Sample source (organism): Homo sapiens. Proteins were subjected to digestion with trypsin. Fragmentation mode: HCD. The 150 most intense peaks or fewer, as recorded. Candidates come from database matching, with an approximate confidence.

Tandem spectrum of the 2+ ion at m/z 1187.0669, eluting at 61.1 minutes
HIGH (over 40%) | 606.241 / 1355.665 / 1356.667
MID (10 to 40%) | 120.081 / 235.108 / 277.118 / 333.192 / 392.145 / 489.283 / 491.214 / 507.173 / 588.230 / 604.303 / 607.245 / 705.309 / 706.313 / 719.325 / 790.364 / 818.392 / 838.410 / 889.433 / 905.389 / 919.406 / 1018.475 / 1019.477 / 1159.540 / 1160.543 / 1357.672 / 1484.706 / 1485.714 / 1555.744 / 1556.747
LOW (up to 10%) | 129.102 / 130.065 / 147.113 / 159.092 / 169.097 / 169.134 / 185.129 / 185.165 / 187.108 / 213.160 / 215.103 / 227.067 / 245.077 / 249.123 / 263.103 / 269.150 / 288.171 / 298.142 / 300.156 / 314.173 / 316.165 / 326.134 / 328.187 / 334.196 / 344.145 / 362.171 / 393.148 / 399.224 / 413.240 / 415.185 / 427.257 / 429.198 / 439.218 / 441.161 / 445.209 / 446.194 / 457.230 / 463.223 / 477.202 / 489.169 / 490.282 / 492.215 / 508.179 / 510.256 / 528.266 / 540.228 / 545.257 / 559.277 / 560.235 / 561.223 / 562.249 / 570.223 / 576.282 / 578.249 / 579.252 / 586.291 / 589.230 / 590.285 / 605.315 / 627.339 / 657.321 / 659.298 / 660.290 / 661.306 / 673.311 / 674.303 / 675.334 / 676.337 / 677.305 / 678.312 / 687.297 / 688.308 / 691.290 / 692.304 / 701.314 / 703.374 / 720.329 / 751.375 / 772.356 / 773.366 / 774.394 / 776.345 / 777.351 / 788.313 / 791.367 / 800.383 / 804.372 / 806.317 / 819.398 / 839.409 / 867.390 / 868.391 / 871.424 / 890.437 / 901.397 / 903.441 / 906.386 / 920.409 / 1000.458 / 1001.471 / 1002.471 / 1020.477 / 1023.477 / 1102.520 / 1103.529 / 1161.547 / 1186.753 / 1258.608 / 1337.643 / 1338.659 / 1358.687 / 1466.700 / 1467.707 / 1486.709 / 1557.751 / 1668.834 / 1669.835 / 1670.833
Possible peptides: {"VDFEDVIAEPVGTYSFDGVWK": 0.99}
Elemental formula: C111H157N23O35; Explained intensity: 73%; Bonds covered: 18 of 20; Source protein: Caveolin-3 (CAV3, P56539); Residues: 39-59; Organism: Homo sapiens; Stretches of unproven order: V1-D2, G18-V19
Annotation: 147.113 (y1), 333.192 (y2), 489.283 (y4), 604.303 (y5), 751.375 (y6), 838.410 (y7), 1001.471 (y8), 1102.520 (y9), 1159.540 (y10), 1258.608 (y11), 1355.665 (y12), 1484.706 (y13), 1555.744 (y14), 1668.834 (y15), 215.103 (b2), 362.171 (b3), 491.214 (b4), 606.241 (b5), 705.309 (b6), 818.392 (b7), 889.433 (b8), 1018.475 (b9), 129.102 (y1-H2O), 316.165 (y2-NH3), 1337.643 (y12-H2O), 1466.700 (y13-H2O), 588.230 (b5-H2O), 687.297 (b6-H2O), 800.383 (b7-H2O), 871.424 (b8-H2O), 1000.458 (b9-H2O), 187.108 (a2), 463.223 (a4), 578.249 (a5), 185.129 (internal-IA), 185.165 (internal-VI-CO), 213.160 (internal-VI), 227.067 (internal-ED-H2O), 235.108 (internal-SF), 245.077 (internal-ED), 249.123 (internal-FE-CO), 263.103 (internal-DF), 277.118 (internal-FE), 298.142 (internal-AEP), 314.173 (internal-IAE), 326.134 (internal-EDV-H2O), 328.187 (internal-DVI), 344.145 (internal-EDV), 392.145 (internal-DFE), 399.224 (internal-DVIA), 413.240 (internal-VIAE), 457.230 (internal-EDVI), 507.173 (internal-DFED), 120.081 (F immonium), 159.092 (W immonium), 334.196 (y2 iso1), 393.148 (internal-DFE iso1), 490.282 (y4 iso1), 492.215 (b4 iso1), 508.179 (internal-DFED iso1), 579.252 (a5 iso1), 589.230 (b5-H2O iso1), 607.245 (b5 iso1), 706.313 (b6 iso1), 819.398 (b7 iso1), 839.409 (y7 iso1), 890.437 (b8 iso1), 1002.471 (y8 iso1), 1019.477 (b9 iso1), 1020.477 (b9 iso2), 1103.529 (y9 iso1), 1160.543 (y10 iso1), 1161.547 (y10 iso2), 1356.667 (y12 iso1), 1357.672 (y12 iso2), 1358.687 (y12 iso3), 1467.707 (y13-H2O iso1), 1485.714 (y13 iso1), 1486.709 (y13 iso2), 1556.747 (y14 iso1), 1557.751 (y14 iso2), 1669.835 (y15 iso1), 1670.833 (y15 iso2)